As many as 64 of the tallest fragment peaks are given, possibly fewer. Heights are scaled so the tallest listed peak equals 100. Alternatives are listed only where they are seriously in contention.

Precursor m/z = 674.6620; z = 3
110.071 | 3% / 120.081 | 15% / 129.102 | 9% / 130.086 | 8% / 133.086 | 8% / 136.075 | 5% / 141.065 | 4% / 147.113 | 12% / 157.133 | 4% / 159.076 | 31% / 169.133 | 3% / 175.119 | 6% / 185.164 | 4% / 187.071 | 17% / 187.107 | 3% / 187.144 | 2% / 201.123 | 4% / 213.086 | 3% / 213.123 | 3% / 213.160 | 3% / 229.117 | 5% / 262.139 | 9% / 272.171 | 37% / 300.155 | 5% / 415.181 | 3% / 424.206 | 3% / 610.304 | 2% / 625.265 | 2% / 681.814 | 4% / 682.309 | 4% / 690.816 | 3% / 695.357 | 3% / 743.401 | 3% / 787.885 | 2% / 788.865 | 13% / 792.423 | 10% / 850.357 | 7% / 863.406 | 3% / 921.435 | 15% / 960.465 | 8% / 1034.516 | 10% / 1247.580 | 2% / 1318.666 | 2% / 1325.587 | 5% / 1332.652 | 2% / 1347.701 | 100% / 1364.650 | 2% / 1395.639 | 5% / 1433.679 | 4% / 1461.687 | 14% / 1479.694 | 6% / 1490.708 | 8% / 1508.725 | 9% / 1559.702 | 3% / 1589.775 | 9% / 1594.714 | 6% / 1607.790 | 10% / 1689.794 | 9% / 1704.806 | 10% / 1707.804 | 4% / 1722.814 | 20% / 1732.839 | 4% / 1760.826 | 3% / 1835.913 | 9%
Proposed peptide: no peptide assigned

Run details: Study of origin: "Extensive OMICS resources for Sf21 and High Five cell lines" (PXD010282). The study covers Spodoptera frugiperda and Trichoplusia ni. Sample conditions: strain: Sf21; material: cells; extract: tryptic peptides, high pH reversed-phase prefractionated; method: MaxQuant Andromeda peak list, HCD FTMS. Digestion was done with trypsin. Fragments with a clear isotope pattern were recalculated as singly charged ions.